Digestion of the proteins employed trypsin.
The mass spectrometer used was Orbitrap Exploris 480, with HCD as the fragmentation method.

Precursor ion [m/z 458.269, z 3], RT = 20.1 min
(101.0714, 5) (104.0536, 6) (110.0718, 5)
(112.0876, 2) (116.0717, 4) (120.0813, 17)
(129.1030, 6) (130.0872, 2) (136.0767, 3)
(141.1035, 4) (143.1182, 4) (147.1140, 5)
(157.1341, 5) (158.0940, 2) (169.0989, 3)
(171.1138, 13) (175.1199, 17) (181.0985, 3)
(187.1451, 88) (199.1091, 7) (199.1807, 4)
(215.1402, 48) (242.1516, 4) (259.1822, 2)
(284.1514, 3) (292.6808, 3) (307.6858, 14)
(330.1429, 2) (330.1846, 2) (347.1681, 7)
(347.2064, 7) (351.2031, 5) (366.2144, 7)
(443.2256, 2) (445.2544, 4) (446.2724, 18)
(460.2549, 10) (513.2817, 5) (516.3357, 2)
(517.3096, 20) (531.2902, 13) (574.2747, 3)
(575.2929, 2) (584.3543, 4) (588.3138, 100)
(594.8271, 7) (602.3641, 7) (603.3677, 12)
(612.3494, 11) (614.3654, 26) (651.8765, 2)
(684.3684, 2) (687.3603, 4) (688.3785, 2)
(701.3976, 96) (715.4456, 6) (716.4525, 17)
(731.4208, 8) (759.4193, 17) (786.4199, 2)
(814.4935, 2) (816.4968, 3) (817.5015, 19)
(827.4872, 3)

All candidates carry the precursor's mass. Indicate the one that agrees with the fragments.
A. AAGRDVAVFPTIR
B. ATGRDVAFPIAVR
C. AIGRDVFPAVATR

It is C, AIGRDVFPAVATR. Matched b and y ions stand at 1 for A, 1 for B and 11 for C.

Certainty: fairly confident, 90%
Interpreted peaks: {"immonium R-NH3": 112.0876, "immonium F": 120.0813, "a2": 157.1341, "y1-NH3": 158.0940, "y1": 175.1199, "b3": 242.1516, "y6^2+": 307.6858, "y3": 347.2064, "y4": 446.2724, "b5": 513.2817, "y5": 517.3096, "a6": 584.3543, "y11^2+": 594.8271, "b6": 612.3494, "y6": 614.3654, "a7": 731.4208, "b7": 759.4193}